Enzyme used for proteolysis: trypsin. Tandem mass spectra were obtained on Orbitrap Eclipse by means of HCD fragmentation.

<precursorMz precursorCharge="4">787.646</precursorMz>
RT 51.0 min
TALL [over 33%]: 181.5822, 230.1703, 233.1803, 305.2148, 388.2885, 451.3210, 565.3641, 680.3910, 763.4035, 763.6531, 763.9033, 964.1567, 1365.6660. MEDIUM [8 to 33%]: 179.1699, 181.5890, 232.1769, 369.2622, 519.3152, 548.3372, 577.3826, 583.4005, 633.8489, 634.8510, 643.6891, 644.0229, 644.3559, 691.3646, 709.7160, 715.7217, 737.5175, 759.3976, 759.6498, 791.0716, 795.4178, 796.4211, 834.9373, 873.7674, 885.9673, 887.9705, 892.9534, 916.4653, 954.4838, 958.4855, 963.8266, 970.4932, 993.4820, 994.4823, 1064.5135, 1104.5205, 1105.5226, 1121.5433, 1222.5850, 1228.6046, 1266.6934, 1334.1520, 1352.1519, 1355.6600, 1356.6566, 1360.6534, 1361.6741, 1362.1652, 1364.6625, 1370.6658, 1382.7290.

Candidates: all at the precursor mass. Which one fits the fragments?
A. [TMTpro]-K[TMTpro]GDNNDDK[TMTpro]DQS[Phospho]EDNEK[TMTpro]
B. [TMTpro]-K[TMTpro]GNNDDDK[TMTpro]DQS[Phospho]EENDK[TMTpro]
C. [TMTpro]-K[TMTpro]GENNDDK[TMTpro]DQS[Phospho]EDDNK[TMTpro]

C fits best. How many b and y ions match? 3 for A, 4 for B and 11 for C.

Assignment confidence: confident, 99%
Identified fragments:
565.3641 y2+
305.2148 tag ion
451.3210 y1+
680.3910 y3+
644.3559 b9+++ 13C2
691.3646 b7++
644.0229 b9+++ 13C
1121.5433 y7-H3PO4+
994.4823 y6-H3PO4+ 13C
795.4178 y4+
737.5175 b1+
993.4820 y6-H3PO4+
519.3152 b4++
643.6891 b9+++
369.2622 b1++
1266.6934 b6+
834.9373 y9-H3PO4++
548.3372 y2-NH3+
633.8489 b6++